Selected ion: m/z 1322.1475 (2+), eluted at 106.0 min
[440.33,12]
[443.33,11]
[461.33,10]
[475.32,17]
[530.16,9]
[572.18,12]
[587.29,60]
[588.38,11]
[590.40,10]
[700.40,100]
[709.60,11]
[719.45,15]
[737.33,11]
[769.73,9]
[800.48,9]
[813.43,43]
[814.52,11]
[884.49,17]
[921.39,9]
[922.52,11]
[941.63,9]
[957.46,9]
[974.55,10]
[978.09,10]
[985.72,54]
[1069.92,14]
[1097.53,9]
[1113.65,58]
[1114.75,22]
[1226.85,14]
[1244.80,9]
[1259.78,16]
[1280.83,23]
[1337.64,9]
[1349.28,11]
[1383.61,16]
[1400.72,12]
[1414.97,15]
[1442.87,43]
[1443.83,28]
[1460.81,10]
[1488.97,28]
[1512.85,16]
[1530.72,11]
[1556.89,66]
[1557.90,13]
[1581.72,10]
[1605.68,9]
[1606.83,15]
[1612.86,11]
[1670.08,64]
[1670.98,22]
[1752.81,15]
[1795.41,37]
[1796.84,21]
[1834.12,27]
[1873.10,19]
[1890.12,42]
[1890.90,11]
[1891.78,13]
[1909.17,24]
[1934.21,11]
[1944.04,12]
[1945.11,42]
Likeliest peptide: SGNSFNFGYLNDTIQTAIIGSGNPR, probability 99%
Mods: none | Formula: C115H175N33O39 | Monoisotopic mass: 2642.2725 Da | Mass error: +3.0 ppm | Bond coverage: 13 of 24 | From protein: Alkaline amylopullulanas (mhp605, Q5ZZV2) | Taxon: Mesomycoplasma hyopneumoniae | Observed mass: 2642.280 Da
Marked peaks: 443.33 y4, 475.32 b5-H2O, 530.16 y5, 587.29 y6, 588.38 y6 isotope, 590.40 b6-NH3, 700.40 y7, 737.33 b7-NH3, 813.43 y8, 814.52 y8 isotope, 884.49 y9, 957.46 b9-NH3, 974.55 b9, 985.72 y10, 1113.65 y11, 1114.75 y11 isotope, 1226.85 y12, 1400.72 b13-NH3, 1442.87 y14, 1443.83 y14 isotope, 1512.85 b14-H2O, 1530.72 b14, 1556.89 y15, 1557.90 y15 isotope, 1670.08 y16, 1670.98 y16 isotope, 1873.10 y18-NH3, 1890.12 y18, 1944.04 b18

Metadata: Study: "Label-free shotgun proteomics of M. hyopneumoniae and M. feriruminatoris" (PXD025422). Organisms in this study: Mesomycoplasma hyopneumoniae 232 and Mycoplasma feriruminatoris. Conditions of this sample: strain: 232; material: cells; medium: Hayflick medium without glucose with 0.5% sodium pyruvate; time: 48 h growth. Enzyme used for proteolysis: trypsin. Tandem mass spectra were obtained on LTQ Orbitrap Velos by means of CID fragmentation. MS2 resolution: low (0.5 m/z tolerance).